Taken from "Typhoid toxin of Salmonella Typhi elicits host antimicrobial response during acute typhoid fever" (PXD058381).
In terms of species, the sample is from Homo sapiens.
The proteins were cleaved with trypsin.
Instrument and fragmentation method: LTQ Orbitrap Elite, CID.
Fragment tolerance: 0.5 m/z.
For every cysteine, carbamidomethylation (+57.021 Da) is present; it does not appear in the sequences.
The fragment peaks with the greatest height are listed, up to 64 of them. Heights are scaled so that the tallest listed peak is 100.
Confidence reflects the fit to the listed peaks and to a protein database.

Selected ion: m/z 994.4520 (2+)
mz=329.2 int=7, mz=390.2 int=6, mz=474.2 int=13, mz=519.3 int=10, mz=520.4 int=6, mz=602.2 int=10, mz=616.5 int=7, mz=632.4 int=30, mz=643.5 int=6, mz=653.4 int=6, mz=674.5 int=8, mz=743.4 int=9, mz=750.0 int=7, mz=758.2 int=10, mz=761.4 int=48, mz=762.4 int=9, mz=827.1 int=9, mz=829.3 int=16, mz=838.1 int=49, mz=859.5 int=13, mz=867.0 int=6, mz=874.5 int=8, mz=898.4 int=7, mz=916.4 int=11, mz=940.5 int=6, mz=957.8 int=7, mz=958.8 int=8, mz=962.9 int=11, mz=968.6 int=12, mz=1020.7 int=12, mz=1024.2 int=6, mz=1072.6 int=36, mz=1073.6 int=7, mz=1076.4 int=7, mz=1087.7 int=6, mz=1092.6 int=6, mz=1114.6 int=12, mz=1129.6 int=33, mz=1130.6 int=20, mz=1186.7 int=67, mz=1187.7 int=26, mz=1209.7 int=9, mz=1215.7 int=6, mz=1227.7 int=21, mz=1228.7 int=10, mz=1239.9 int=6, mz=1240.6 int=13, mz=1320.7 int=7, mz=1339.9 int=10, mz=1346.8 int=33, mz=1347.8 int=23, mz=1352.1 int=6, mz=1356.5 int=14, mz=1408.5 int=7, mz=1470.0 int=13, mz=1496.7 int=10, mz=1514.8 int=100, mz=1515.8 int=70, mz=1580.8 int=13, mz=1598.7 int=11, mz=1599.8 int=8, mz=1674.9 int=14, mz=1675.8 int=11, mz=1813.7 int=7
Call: AGGQCPACGGPTLELESQR
Assignment confidence: 0.99
Mods: only the fixed ones
Monoisotopic mass: 1986.8888 Da
Mass error: +0.3 ppm
Bonds covered: 12 of 18
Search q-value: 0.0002
Protein match: Inhibin beta C chain (INHBC, P55103)
Position in protein: 22-40
Protein's organism: Homo sapiens
Neutral mass: 1986.889 Da
Residues the ladder does not order: A1-Q4, P6-A7, P11-T12, S17-Q18
Ion assignments: 390.2 y(3); 474.2 b(5); 519.3 y(4); 632.4 y(5); 743.4 y(6)-H2O; 758.2 y(14)++; 761.4 y(6); 762.4 y(6) 13C; 838.1 y(15)++; 859.5 b(9); 874.5 y(7); 898.4 b(10)-H2O; 916.4 b(10); 1072.6 y(9); 1073.6 y(9) 13C; 1114.6 b(12); 1129.6 y(10); 1130.6 y(10) 13C; 1186.7 y(11); 1187.7 y(11) 13C; 1209.7 b(13)-H2O; 1227.7 b(13); 1228.7 b(13) 13C; 1346.8 y(12); 1347.8 y(12) 13C; 1356.5 b(14); 1496.7 y(14)-H2O; 1514.8 y(14); 1515.8 y(14) 13C; 1580.8 b(16)-H2O; 1598.7 b(16); 1599.8 b(16) 13C; 1674.9 y(15); 1675.8 y(15) 13C; 1813.7 b(18)